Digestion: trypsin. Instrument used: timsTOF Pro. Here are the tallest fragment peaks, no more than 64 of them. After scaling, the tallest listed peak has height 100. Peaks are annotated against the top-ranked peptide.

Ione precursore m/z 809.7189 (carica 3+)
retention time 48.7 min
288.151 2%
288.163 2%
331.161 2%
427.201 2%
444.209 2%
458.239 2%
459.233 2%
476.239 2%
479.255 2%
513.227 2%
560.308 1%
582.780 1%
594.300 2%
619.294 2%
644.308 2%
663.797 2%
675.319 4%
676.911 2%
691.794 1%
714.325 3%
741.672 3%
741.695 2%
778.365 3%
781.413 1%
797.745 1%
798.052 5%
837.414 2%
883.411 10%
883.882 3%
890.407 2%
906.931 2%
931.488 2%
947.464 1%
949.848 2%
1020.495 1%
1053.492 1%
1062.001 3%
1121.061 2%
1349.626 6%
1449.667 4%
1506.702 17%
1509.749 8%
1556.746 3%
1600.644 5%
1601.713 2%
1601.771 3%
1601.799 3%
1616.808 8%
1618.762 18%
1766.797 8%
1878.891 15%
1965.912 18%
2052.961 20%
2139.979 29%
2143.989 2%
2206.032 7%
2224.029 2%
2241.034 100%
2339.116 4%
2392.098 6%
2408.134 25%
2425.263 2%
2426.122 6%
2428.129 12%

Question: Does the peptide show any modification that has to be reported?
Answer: Yes. To be listed: carbamidomethylation on C8.

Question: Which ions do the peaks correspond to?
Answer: 479.255: y(5), 594.300: y(6) +D, 582.780: y(10)++, 1449.667: y(13) +VDA, 1506.702: y(14) +G, 883.411: y(16)++ +C(+57.02)V, 1878.891: y(17) +L, 1965.912: y(18) +S, 2052.961: y(19) +S, 2139.979: y(20) +S, 2241.034: y(21) +T, 288.151: b(3) +SVT, 2224.029: b(21), 1062.001: y(20)-NH3++, 444.209: b(5)-H2O, 2206.032: b(21)-H2O

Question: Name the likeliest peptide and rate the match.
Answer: SVTSSSLC(+57.02)VGVDANRNWDAGFGK - 99%

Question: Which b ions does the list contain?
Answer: b3 and b21.

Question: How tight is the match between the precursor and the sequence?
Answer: A theoretical m/z of 809.7168 puts the error at +2.6 ppm.

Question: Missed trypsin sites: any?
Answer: The enzyme failed to cut after R15, giving a count of 1.